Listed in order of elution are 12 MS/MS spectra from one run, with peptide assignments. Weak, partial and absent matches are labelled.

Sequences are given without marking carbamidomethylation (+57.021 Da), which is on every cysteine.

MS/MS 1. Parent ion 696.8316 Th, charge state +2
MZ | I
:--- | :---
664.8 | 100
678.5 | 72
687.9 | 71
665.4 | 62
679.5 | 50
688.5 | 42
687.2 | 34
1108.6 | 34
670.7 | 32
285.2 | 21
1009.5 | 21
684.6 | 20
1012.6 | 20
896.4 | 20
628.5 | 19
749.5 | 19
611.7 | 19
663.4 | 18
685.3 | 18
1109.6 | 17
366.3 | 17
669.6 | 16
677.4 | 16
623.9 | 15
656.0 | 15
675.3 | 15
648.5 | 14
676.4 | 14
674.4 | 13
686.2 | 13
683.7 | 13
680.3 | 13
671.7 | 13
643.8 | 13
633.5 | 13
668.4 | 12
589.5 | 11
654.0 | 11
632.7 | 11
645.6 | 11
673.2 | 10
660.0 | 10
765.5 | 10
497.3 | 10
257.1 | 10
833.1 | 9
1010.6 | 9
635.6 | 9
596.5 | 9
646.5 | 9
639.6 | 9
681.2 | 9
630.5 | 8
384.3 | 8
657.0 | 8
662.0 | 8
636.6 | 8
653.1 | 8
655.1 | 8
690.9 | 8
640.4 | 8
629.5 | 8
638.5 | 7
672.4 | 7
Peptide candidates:
* HFVIFCAHSM[Oxidation]K, 0.99
Residues the ladder does not order: C6-H8, S9-K11
Marked peaks: 749.5 -> y6, 896.4 -> y7 +F, 1009.5 -> y8 +I, 1108.6 -> y9 +V, 628.5 -> y10(2+) +F, 285.2 -> b2 +HF, 384.3 -> b3 +V, 497.3 -> b4 +I, 1012.6 -> b8, 366.3 -> b3-18, 257.1 -> a2, 687.9 -> p-18(2+), 1010.6 -> y8 M+1, 1109.6 -> y9 M+1

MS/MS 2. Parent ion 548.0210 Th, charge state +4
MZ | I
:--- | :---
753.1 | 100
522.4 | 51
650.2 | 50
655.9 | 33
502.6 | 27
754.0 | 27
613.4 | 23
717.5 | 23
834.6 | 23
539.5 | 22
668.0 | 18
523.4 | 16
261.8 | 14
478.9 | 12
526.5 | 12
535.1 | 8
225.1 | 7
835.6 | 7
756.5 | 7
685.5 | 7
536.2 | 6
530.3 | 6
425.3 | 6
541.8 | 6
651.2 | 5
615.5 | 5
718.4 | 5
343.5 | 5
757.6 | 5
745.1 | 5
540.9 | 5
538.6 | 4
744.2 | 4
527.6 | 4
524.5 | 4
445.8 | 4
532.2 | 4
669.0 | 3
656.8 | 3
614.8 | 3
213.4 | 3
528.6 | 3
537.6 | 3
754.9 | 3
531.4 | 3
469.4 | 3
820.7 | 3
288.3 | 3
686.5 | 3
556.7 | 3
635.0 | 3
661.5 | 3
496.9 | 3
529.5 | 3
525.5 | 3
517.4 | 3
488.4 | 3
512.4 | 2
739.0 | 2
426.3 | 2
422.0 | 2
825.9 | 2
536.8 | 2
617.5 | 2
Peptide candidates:
* SHQGEHERPEFVAYPHLR, 0.99
Residues the ladder does not order: S1-H2, G4-F11, L17-R18
Marked peaks: 288.3 -> y2 +LR, 425.3 -> y3 +H, 522.4 -> y4 +P, 261.8 -> y4(2+), 685.5 -> y5 +Y, 756.5 -> y6 +A, 613.4 -> y15(3+), 655.9 -> y16(3+) +Q, 225.1 -> b2 +SH, 668.0 -> b11(2+), 717.5 -> b12(2+) +V, 478.9 -> b12(3+), 753.1 -> b13(2+) +A, 502.6 -> b13(3+), 834.6 -> b14(2+) +Y, 426.3 -> y3 M+1, 523.4 -> y4 M+1, 686.5 -> y5 M+1

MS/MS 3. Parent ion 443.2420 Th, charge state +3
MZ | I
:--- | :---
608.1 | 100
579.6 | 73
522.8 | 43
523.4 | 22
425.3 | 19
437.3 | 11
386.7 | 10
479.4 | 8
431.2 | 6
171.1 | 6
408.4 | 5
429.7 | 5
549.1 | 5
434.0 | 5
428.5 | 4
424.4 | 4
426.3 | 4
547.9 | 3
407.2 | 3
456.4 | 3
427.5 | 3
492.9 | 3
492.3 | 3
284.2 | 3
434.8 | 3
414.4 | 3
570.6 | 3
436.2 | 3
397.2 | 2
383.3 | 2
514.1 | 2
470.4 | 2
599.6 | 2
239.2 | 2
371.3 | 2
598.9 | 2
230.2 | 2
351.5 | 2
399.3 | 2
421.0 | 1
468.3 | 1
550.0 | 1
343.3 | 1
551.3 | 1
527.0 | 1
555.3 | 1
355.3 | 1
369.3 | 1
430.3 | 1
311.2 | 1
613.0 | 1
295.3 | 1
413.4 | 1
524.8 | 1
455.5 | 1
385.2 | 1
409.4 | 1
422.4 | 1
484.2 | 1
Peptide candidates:
* LGISVFSRPHQS, 0.99
Residues the ladder does not order: S4-V5, F6-H10, Q11-S12
Marked peaks: 429.7 -> y7(2+), 522.8 -> y9(2+) +SV, 579.6 -> y10(2+) +I, 386.7 -> y10(3+), 608.1 -> y11(2+) +G, 171.1 -> b2 +LG, 284.2 -> b3 +I, 547.9 -> b10(2+), 437.3 -> p-18(3+)

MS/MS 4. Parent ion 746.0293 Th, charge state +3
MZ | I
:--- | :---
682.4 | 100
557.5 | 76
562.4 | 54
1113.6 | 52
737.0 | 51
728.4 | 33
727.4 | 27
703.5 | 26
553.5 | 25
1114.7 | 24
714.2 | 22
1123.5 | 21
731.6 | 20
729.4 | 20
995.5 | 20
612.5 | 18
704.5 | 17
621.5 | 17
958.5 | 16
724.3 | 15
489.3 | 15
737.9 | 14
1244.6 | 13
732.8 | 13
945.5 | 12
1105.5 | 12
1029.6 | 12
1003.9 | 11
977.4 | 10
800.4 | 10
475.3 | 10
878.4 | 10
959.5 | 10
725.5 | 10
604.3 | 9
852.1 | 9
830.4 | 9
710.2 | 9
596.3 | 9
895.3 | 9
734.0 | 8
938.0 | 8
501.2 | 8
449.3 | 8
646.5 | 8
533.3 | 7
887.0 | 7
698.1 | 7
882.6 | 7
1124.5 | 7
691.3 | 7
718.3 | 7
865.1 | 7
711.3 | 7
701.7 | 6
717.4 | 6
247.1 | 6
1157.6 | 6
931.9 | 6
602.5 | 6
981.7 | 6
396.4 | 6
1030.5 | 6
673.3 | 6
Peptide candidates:
* ETGTEHSPGVQPADVEEVVQK, 0.99
Residues the ladder does not order: E1-T2, G3-V10, P12-A13, V15-E17, Q20-K21
Marked peaks: 830.4 -> y7, 945.5 -> y8 +D, 1113.6 -> y10 +PA, 557.5 -> y10(2+), 621.5 -> y11(2+) +Q, 1003.9 -> y19(2+), 995.5 -> b10, 1123.5 -> b11 +Q, 562.4 -> b11(2+), 646.5 -> b13(2+) +PA, 882.6 -> b17(2+), 931.9 -> b18(2+) +V, 981.7 -> b19(2+) +V, 612.5 -> y11-18(2+), 724.3 -> b7-18, 878.4 -> b9-18, 977.4 -> b10-18, 489.3 -> b10-18(2+), 1105.5 -> b11-18, 553.5 -> b11-18(2+), 1114.7 -> y10 M+1, 1124.5 -> b11 M+1

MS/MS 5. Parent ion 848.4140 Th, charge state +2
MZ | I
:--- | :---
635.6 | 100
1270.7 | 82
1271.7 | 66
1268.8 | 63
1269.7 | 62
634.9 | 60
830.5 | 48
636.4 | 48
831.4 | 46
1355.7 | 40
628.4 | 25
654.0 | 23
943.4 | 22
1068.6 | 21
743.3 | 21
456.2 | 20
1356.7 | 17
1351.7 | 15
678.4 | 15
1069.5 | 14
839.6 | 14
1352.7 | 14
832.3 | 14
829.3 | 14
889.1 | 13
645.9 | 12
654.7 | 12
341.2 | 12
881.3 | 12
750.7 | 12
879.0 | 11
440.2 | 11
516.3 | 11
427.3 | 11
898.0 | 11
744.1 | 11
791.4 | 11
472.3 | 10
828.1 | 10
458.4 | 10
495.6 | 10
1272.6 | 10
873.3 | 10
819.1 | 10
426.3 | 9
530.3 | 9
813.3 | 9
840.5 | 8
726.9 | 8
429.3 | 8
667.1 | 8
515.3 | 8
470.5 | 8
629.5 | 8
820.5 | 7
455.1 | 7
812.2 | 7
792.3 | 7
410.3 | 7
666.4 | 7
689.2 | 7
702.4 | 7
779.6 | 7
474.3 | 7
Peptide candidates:
* NPEPWETVDPSVPTK, 0.90
Residues the ladder does not order: P2-E3, P4-E6, T7-V8, P10-V12, P13-K15
Marked peaks: 628.4 -> y6, 743.3 -> y7 +D, 943.4 -> y9 +TV, 472.3 -> y9(2+), 1355.7 -> y12 +PWE, 678.4 -> y12(2+), 791.4 -> y14(2+) +PE, 341.2 -> b3 +NPE, 1068.6 -> b9, 1351.7 -> b12 +PSV, 426.3 -> y4-18, 427.3 -> y4-17, 410.3 -> a4, 839.6 -> p-18(2+), 629.5 -> y6 M+1, 1069.5 -> b9 M+1, 1352.7 -> b12 M+1, 1356.7 -> y12 M+1

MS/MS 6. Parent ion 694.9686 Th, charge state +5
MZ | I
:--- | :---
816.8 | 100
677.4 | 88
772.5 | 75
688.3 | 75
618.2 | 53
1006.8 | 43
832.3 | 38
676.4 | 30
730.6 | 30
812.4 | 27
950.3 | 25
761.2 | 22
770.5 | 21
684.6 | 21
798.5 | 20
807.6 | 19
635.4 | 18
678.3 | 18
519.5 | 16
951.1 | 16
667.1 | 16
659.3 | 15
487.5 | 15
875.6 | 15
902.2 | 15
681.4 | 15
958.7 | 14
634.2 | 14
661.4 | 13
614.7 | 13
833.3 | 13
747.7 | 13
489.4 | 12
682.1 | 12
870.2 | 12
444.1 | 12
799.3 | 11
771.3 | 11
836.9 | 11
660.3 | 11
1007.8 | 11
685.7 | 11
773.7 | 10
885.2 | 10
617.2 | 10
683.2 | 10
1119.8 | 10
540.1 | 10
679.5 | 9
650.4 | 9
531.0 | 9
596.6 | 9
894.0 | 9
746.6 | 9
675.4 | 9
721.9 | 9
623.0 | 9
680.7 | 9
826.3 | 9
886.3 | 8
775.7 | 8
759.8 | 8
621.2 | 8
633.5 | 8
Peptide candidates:
* AHGQKVGDALTLAVGHLDDLPGALSNLSDLHAHK, 0.90
Residues the ladder does not order: A1-V6, G7-L10, T11-V14, G15-H16, D18-L20, P21-A23, L24-K34
Marked peaks: 618.2 -> y11(2+), 902.2 -> y17(2+), 958.7 -> y18(2+) +L, 832.3 -> y24(3+), 621.2 -> b6, 489.4 -> b10(2+), 681.4 -> b14(2+), 1006.8 -> b20(2+), 661.4 -> b7-17

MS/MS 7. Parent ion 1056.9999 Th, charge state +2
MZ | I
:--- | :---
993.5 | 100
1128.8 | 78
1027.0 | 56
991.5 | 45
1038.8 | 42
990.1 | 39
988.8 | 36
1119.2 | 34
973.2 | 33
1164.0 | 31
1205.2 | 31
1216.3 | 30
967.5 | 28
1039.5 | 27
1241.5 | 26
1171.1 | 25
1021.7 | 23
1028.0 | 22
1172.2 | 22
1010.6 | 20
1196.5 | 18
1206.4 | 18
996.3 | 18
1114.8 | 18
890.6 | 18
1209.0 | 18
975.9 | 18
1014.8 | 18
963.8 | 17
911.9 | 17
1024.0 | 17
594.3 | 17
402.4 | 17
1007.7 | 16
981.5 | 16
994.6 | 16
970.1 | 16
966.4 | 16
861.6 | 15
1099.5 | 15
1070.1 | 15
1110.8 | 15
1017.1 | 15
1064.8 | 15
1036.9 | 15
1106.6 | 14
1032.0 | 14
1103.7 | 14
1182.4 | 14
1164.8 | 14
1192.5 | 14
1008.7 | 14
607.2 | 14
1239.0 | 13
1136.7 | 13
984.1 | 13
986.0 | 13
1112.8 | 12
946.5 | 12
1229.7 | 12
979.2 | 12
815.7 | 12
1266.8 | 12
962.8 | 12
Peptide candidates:
* DSWNSGIM[Oxidation]TVM[Oxidation]SALSVAPSK, 0.45
Marked peaks: 402.4 -> y4, 991.5 -> b9-17

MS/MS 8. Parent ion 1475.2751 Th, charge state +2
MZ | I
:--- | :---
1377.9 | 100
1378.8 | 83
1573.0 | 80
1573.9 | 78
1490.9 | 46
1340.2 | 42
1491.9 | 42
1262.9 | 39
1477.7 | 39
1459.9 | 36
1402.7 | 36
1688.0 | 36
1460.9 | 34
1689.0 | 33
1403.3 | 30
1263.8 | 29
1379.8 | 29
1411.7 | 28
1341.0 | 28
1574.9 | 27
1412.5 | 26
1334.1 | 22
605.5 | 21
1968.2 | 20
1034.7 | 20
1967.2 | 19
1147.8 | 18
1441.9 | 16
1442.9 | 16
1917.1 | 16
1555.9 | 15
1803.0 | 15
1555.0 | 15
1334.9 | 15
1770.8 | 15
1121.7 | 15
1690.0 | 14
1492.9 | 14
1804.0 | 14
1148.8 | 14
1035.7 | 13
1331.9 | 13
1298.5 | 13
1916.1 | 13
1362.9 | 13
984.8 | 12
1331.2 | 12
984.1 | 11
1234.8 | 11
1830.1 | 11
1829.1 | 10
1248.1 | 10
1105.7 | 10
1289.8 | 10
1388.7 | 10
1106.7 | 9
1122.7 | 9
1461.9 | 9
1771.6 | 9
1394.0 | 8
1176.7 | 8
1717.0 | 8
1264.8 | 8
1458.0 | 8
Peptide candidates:
* VGDALTLAVGHLDDLPGALSNLSDLHAHK, 0.99
Residues the ladder does not order: V1-D3, A4-L5, T6-H11, G17-A18, S20-D24, L25-H26, A27-H28
Marked peaks: 605.5 -> y5, 1121.7 -> y10, 1234.8 -> y11 +L, 1362.9 -> y13 +GA, 1459.9 -> y14 +P, 1573.0 -> y15 +L, 1688.0 -> y16 +D, 1803.0 -> y17 +D, 1916.1 -> y18 +L, 1248.1 -> y24(2+), 1340.2 -> y26(2+) +AL, 1147.8 -> b12, 1262.9 -> b13 +D, 1377.9 -> b14 +D, 1490.9 -> b15 +L, 1829.1 -> b19, 1298.5 -> b26(2+), 1402.7 -> b28(2+) +AH, 1441.9 -> y14-18, 1555.0 -> y15-18, 1034.7 -> y9 or b11, 1122.7 -> y10 M+1, 1148.8 -> b12 M+1, 1263.8 -> b13 M+1, 1378.8 -> b14 M+1, 1460.9 -> y14 M+1, 1491.9 -> b15 M+1, 1573.9 -> y15 M+1, 1689.0 -> y16 M+1, 1804.0 -> y17 M+1, 1830.1 -> b19 M+1, 1917.1 -> y18 M+1

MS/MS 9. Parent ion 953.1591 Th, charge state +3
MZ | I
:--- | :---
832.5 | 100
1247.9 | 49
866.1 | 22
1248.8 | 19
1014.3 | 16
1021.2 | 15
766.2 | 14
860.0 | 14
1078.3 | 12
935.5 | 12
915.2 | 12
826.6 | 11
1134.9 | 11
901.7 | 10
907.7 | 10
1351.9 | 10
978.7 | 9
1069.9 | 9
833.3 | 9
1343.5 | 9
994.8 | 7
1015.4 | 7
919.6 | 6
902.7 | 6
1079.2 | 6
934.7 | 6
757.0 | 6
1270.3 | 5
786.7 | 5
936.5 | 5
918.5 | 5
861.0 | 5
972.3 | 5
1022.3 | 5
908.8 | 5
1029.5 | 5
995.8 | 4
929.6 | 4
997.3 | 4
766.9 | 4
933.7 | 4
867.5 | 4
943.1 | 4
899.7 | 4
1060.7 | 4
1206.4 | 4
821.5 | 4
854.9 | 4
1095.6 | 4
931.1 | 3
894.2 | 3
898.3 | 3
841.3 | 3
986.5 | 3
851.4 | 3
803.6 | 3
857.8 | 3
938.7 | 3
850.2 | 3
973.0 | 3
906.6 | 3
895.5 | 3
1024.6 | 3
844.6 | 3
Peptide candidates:
* DFTPELQASYQKVVAGVANALAHKYH, 0.90
Residues the ladder does not order: D1-F2, P4-E5, S9-V17, A18-Y25
Marked peaks: 1024.6 -> y9, 978.7 -> y18(2+), 1014.3 -> y19(2+) +A, 1078.3 -> y20(2+) +Q, 1134.9 -> y21(2+) +L, 1247.9 -> y23(2+) +PE, 832.5 -> y23(3+), 866.1 -> y24(3+) +T, 1351.9 -> b25(2+), 901.7 -> b25(3+), 935.5 -> y8-18 or y17(2+)

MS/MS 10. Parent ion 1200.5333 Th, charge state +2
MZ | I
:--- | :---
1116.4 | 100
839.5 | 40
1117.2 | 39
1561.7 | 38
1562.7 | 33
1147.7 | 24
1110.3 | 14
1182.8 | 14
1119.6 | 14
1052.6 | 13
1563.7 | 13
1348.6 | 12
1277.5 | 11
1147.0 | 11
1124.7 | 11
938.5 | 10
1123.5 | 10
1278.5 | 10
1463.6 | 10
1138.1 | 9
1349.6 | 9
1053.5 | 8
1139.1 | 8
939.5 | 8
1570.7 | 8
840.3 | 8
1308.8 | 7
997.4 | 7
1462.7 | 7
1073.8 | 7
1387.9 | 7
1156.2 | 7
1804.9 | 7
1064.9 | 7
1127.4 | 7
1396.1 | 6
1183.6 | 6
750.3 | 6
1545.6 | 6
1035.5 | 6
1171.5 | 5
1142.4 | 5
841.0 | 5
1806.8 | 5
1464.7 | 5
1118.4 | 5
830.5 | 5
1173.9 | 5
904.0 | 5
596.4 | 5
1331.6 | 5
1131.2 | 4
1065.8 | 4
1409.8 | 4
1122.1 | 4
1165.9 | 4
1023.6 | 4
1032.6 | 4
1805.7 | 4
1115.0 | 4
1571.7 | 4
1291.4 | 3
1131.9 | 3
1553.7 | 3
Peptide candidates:
* IYINYYDM[Oxidation]NAANVGWNGSTFA, 0.90
Residues the ladder does not order: I1-Y6, D7-M8, N9-A10, G14-W15, N16-A21
Marked peaks: 596.4 -> y6, 839.5 -> y8 +GW, 938.5 -> y9 +V, 1052.6 -> y10 +N, 1123.5 -> y11 +A, 1308.8 -> y13 +NA, 1570.7 -> y15 +DM[Oxidation], 830.5 -> b6, 1277.5 -> b10, 1348.6 -> b11 +A, 1462.7 -> b12 +N, 1561.7 -> b13 +V, 1804.9 -> b15 +GW, 1035.5 -> y10-17, 1553.7 -> y15-17, 1331.6 -> b11-17, 840.3 -> y8 M+1, 939.5 -> y9 M+1, 1053.5 -> y10 M+1, 1278.5 -> b10 M+1, 1349.6 -> b11 M+1, 1562.7 -> b13 M+1, 1571.7 -> y15 M+1, 1805.7 -> b15 M+1

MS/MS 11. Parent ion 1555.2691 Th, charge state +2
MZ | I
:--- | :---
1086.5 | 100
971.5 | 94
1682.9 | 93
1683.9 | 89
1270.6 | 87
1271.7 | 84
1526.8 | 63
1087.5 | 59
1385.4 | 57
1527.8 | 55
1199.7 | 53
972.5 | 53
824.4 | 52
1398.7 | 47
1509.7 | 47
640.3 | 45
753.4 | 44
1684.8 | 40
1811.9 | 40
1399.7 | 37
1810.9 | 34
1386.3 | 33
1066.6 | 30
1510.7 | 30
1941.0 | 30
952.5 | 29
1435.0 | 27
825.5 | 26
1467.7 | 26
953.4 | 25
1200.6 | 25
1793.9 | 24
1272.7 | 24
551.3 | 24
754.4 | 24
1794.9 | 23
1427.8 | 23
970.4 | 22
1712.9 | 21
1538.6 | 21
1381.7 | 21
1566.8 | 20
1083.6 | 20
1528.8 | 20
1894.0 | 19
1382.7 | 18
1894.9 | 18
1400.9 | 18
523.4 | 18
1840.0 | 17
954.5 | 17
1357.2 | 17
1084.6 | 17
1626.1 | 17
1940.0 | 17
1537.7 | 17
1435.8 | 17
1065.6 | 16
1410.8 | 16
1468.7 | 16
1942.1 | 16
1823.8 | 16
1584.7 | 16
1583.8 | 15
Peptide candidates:
* QLVGGISEADISEQGVQQALDFALSEYNK, 0.99
Residues the ladder does not order: Q1-L2, G4-I11, G15-V16, S25-K29
Marked peaks: 640.3 -> y5, 753.4 -> y6 +L, 824.4 -> y7 +A, 971.5 -> y8 +F, 1086.5 -> y9 +D, 1199.7 -> y10 +L, 1270.6 -> y11 +A, 1398.7 -> y12 +Q, 1526.8 -> y13 +Q, 1682.9 -> y15 +GV, 1810.9 -> y16 +Q, 1940.0 -> y17 +E, 1385.4 -> y26(2+), 1435.0 -> y27(2+) +V, 1083.6 -> b11, 1427.8 -> b14 +SEQ, 1583.8 -> b16 +GV, 1840.0 -> b18 +QQ, 1381.7 -> y12-17, 1509.7 -> y13-17, 1793.9 -> y16-17, 551.3 -> b6-17, 952.5 -> b10-18, 1065.6 -> b11-18, 1066.6 -> b11-17, 1410.8 -> b14-17, 1467.7 -> b15-17, 1566.8 -> b16-17, 1894.0 -> b19-17, 970.4 -> b10 or y17(2+), 754.4 -> y6 M+1, 825.5 -> y7 M+1, 972.5 -> y8 M+1, 1084.6 -> b11 M+1, 1087.5 -> y9 M+1, 1200.6 -> y10 M+1, 1271.7 -> y11 M+1, 1382.7 -> y12-17 M+1, 1399.7 -> y12 M+1, 1468.7 -> b15-17 M+1, 1510.7 -> y13-17 M+1, 1527.8 -> y13 M+1, 1584.7 -> b16 M+1, 1683.9 -> y15 M+1, 1794.9 -> y16-17 M+1, 1811.9 -> y16 M+1, 1894.9 -> b19-17 M+1

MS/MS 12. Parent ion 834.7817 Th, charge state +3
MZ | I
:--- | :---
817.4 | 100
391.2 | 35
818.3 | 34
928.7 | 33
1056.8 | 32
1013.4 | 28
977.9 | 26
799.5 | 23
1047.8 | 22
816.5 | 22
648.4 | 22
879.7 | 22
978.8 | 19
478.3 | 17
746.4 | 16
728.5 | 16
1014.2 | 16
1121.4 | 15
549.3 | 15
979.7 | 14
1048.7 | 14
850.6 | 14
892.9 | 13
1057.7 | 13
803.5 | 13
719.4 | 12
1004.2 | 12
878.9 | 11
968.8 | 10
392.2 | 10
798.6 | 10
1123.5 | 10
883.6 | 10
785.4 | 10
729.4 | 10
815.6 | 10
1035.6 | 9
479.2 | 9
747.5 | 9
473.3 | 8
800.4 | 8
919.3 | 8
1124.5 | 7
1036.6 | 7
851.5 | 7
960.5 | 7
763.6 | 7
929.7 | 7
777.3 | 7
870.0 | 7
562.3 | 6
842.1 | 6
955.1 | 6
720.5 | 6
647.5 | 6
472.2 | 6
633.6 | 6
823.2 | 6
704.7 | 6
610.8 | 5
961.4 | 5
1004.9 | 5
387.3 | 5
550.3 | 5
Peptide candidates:
* ATM[Oxidation]ILTVGGTAYAIYQLAVASFPK, 0.99
Residues the ladder does not order: A1-I4, L5-T6, G9-I14, Q16-L17, F22-K24
Marked peaks: 391.2 -> y3 +FPK, 478.3 -> y4 +S, 549.3 -> y5 +A, 648.4 -> y6 +V, 719.4 -> y7 +A, 960.5 -> y9 +QL, 1123.5 -> y10 +Y, 562.3 -> y10(2+), 850.6 -> y16(2+), 878.9 -> y17(2+) +G, 928.7 -> y18(2+) +V, 1035.6 -> y20(2+) +LT, 746.4 -> b7, 803.5 -> b8 +G, 977.9 -> b19(2+), 1013.4 -> b20(2+) +A, 1056.8 -> b21(2+) +S, 870.0 -> y17-18(2+), 728.5 -> b7-18, 785.4 -> b8-18, 883.6 -> b17-18(2+), 1004.2 -> b20-18(2+), 1047.8 -> b21-18(2+), 392.2 -> y3 M+1, 550.3 -> y5 M+1, 720.5 -> y7 M+1, 729.4 -> b7-18 M+1, 747.5 -> b7 M+1, 1124.5 -> y10 M+1

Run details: This sample is of Equus caballus origin. Enzymatic digestion was performed using trypsin. Source instrument: Orbitrap Fusion. The fragment scans are low resolution (about ±0.5 m/z).